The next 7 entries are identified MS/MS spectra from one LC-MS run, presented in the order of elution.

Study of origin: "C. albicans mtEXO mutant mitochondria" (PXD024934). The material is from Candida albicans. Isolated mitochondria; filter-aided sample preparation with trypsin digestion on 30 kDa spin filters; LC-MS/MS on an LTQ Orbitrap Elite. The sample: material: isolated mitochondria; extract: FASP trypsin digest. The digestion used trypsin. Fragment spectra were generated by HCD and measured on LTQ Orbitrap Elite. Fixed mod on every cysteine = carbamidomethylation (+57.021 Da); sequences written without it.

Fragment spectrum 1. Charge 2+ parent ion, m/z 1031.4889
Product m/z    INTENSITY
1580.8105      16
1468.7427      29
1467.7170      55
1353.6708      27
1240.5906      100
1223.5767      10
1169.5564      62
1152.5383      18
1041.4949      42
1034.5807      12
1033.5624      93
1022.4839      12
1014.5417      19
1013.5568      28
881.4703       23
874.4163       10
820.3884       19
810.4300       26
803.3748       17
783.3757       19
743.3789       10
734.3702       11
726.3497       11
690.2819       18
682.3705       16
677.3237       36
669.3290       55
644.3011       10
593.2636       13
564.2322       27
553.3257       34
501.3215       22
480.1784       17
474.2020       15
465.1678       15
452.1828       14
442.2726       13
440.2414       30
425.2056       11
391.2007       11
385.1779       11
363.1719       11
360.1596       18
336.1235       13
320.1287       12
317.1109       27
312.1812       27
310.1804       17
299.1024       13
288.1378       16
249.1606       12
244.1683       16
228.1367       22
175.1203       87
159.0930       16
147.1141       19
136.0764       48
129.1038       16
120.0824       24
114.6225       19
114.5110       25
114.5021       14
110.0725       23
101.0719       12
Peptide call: GSGDYLNLAQCAQEIQHR isolated at M+2 (confident)
Elemental formula: C85H134N28O30S
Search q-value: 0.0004
Protein match: Mannosyl-oligosaccharide glucosidase (CAALFM_C303410CA, Q5AED0)
Annotation:
y10 1240.5906
y1 175.1203
y9 1169.5564
y12 1467.7170
Imm-Y 136.0764
y8 1041.4949
y4 553.3257
y3 440.2414
b4 317.1109
y11 1353.6708
y2 312.1812
y6 810.4300
Imm-H 110.0725
y7 881.4703
internal LN 228.1367
b8 820.3884
b7-NH3 690.2819
y9-NH3 1152.5383
b5 480.1784
b8-NH3 803.3748
y5 682.3705
y13 1580.8105
a5 452.1828
internal GDY 336.1235
b6 593.2636
b4-H2O 299.1024
Imm-Q 101.0719
y12++ 734.3702
internal YLN 391.2007
b9-NH3 874.4163
y10-NH3 1223.5767

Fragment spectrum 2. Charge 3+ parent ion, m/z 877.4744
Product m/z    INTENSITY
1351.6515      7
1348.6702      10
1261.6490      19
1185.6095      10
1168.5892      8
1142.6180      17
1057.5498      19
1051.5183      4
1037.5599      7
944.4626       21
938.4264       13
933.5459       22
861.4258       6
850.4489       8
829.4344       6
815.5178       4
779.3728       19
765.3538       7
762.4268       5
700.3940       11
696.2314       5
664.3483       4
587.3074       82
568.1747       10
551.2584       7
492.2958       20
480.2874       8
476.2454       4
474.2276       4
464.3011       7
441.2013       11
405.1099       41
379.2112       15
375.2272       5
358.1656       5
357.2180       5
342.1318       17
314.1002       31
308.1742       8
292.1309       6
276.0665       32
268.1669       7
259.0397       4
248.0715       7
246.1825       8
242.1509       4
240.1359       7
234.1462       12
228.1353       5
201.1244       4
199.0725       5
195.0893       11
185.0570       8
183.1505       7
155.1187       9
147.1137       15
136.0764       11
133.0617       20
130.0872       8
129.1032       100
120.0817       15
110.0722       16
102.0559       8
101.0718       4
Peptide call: DTKPIGGINANDIEEKPSVGIFVSK isolated at M+2 (probable)
Elemental formula: C116H190N30O39
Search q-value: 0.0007
Protein match: Slk19p (KER1, Q5ADT0)
Annotation:
y1-H2O 129.1032
y9 933.5459
y22++ 1142.6180
Imm-F 120.0817
y1 147.1137
y2 234.1462
y4 480.2874
Imm-E 102.0559
y1-NH3 130.0872
y20++ 1037.5599
b2-H2O 199.0725

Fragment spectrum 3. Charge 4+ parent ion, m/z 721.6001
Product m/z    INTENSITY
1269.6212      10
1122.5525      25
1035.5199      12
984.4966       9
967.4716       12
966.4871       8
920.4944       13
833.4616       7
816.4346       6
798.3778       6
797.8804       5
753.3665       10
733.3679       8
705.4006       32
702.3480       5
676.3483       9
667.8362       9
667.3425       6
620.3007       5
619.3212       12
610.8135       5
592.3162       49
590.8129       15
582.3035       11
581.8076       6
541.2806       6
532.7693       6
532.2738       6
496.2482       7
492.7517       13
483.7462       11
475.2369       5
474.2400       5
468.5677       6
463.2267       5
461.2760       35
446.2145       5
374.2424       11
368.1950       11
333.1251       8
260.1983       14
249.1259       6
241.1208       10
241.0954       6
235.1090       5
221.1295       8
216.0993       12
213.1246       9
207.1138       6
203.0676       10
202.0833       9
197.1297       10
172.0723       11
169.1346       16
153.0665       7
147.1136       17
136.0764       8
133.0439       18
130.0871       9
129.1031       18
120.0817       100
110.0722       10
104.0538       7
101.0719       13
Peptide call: QKENHISFPVGNCTFSDSQIMSNLK isolated at M+2 (confident)
Elemental formula: C123H193N35O41S2
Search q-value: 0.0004
Protein match: Mitochondrial 54S ribosomal protein MRPL1 (CAALFM_C500030WA, A0A1D8PMT8)
Annotation:
Imm-F 120.0817
y5 592.3162
y4 461.2760
y6 705.4006
y10 1122.5525
Imm-C(cam) 133.0439
y1-H2O 129.1031
y1 147.1136
internal PV-CO 169.1346
b10++ 590.8129
y2 260.1983
b8++ 492.7517
y8 920.4944
a1 101.0719
internal SQ 216.0993
b8-NH3 967.4716
b11++ 619.3212
y9 1035.5199
b3-H2O 368.1950
b10-NH3++ 582.3035
internal GN 172.0723
b8-H2O++ 483.7462
y3 374.2424
y11 1269.6212
internal SD 203.0676
Imm-H 110.0722
internal PV 197.1297
b8 984.4966
y1-NH3 130.0871
b12++ 676.3483
internal SN 202.0833
b12-NH3++ 667.8362
internal TF-CO 221.1295
internal MSN 333.1251
b6-NH3 733.3679
b8-H2O 966.4871
Imm-M 104.0538
y7 833.4616
b12-H2O++ 667.3425
b9++ 541.2806
b10-H2O++ 581.8076
internal SF-CO 207.1138
b9-NH3++ 532.7693
b14-NH3++ 798.3778
y7-NH3 816.4346
internal TF 249.1259
b9-H2O++ 532.2738
b11-NH3++ 610.8135
internal SF 235.1090
b14-H2O++ 797.8804

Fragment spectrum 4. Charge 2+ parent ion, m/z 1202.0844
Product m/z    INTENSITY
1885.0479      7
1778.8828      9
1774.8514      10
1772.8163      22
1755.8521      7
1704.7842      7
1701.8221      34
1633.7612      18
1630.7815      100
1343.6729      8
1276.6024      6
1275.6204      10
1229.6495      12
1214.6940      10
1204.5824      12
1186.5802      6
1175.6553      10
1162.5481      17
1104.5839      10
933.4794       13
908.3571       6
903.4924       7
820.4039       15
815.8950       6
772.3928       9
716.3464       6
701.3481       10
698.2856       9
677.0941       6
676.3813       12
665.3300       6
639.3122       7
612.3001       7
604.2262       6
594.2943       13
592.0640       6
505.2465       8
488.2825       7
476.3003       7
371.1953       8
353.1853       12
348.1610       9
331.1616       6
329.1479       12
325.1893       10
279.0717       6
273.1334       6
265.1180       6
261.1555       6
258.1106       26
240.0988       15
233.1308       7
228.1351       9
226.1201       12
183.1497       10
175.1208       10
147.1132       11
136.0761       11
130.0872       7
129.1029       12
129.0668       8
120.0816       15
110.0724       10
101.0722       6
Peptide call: EQISTAAAPEEINDISNMEIAR isolated at M+1 (confident)
Elemental formula: C99H164N28O39S
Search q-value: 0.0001
Protein match: Mmc1 C-terminal domain-containing protein (CAALFM_C200590WA, A0A1D8PG47)
Annotation:
y14 1630.7815
y15 1701.8221
b2 258.1106
y16 1772.8163
y10 1162.5481
y7 820.4039
b2-H2O 240.0988
y8 933.4794
b3-H2O 353.1853
b7 701.3481
y1 175.1208
y11 1275.6204
internal IN 228.1351
b8 772.3928
b3 371.1953
y16-NH3 1755.8521
b6-H2O 612.3001
y4 488.2825
y14++ 815.8950
Imm-Q 101.0722
internal STAA 331.1616
y6-NH3 716.3464

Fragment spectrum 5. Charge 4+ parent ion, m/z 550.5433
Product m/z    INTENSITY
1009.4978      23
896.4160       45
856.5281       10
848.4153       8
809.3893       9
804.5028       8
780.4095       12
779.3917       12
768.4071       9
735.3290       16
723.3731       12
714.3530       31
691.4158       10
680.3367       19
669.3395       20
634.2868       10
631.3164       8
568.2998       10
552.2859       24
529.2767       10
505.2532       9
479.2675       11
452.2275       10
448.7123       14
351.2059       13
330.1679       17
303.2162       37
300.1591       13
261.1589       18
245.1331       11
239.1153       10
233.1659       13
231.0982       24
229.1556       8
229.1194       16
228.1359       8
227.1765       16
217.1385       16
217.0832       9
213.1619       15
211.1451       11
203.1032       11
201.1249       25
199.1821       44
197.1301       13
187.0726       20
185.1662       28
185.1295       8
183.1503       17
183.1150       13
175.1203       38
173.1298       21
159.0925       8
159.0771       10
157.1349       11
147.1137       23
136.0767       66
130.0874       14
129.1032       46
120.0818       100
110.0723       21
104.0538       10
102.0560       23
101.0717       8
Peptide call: QLKDYVTEVIISEFDDKR isolated at M+1 (probable)
Elemental formula: C98H156N24O33
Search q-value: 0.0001
Protein match: Tryptophan--tRNA ligase, mitochondrial (MSW1, Q5AG80)
Annotation:
Imm-F 120.0818
Imm-Y 136.0767
y7 896.4160
y1 175.1203
y2 303.2162
y8 1009.4978
Imm-E 102.0560
y5 680.3367
internal VTE 330.1679
y7++ 448.7123
y6 809.3893
y8++ 505.2532
a1 101.0717
b5-NH3 631.3164

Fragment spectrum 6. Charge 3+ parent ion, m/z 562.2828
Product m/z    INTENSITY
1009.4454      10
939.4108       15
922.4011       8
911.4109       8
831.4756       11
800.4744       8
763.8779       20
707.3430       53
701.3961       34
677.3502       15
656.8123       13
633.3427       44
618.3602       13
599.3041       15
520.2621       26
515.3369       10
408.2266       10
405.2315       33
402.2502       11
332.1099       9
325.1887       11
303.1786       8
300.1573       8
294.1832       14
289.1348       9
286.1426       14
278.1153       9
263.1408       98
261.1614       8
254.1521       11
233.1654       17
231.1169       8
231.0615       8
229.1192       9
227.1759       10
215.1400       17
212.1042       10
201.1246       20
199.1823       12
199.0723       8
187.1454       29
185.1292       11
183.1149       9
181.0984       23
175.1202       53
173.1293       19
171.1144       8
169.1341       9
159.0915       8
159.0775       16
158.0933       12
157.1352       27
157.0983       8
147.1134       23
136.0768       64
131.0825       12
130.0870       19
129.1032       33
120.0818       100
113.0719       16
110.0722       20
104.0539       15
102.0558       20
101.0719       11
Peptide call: GTITDDVNTILDVMR + a sodium ion in place of a proton (+21.982 Da) (site open) (probable)
Protein match: Mitochondrial 54S ribosomal protein MRPL1 (CAALFM_C500030WA, A0A1D8PMT8)
Annotation:
y1 175.1202
y12++ 707.3430
y5 633.3427
y3 405.2315
y4 520.2621
y13++ 763.8779
b2 159.0775
Imm-M 104.0539
y10++ 599.3041
b9 939.4108
y11++ 656.8123
a2 131.0825
y1-NH3 158.0933
b3-H2O 254.1521
y2-NH3 289.1348
a9 911.4109

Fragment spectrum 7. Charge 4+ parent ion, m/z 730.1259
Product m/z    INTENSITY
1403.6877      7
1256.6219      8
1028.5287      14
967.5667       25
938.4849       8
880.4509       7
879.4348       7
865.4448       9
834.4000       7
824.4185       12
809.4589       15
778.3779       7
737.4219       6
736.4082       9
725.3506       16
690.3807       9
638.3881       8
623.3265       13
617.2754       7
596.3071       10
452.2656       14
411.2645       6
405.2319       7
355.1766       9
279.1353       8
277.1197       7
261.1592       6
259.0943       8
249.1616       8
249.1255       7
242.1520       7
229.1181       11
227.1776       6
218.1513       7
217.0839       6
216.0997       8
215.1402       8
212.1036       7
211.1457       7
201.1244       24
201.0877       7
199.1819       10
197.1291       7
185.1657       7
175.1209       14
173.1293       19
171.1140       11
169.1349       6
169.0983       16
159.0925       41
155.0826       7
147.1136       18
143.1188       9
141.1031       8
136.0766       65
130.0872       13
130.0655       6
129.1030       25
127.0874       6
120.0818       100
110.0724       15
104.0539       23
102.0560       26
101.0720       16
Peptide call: IPVTINNGFAMPAWFDIYELGNPHAK isolated at M+2 (confident)
Elemental formula: C137H199N33O36S
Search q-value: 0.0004
Protein match: Acyl-protein thioesterase 1 (CAALFM_C502400WA, Q5AGD1)
Annotation:
Imm-F 120.0818
Imm-Y 136.0766
Imm-W 159.0925
Imm-E 102.0560
y1-H2O 129.1030
y2-NH3 201.1244
Imm-M 104.0539
y1 147.1136
internal PA 169.0983
prec-NH3++++ 725.3506
b8 809.4589
Imm-H 110.0724
y9 1028.5287
y4 452.2656
y6 623.3265
y1-NH3 130.0872
internal LG 171.1140
internal DI 229.1181
y7 736.4082
internal PAW 355.1766
y8 865.4448
internal LG-CO 143.1188
internal TI 215.1402
b6 638.3881
internal PA-CO 141.1031
y11 1256.6219
y15++ 879.4348
y12 1403.6877
internal PV 197.1291
b2 211.1457
internal PAWFD 617.2754
internal NP 212.1036
y2 218.1513
internal PV-CO 169.1349
b4 411.2645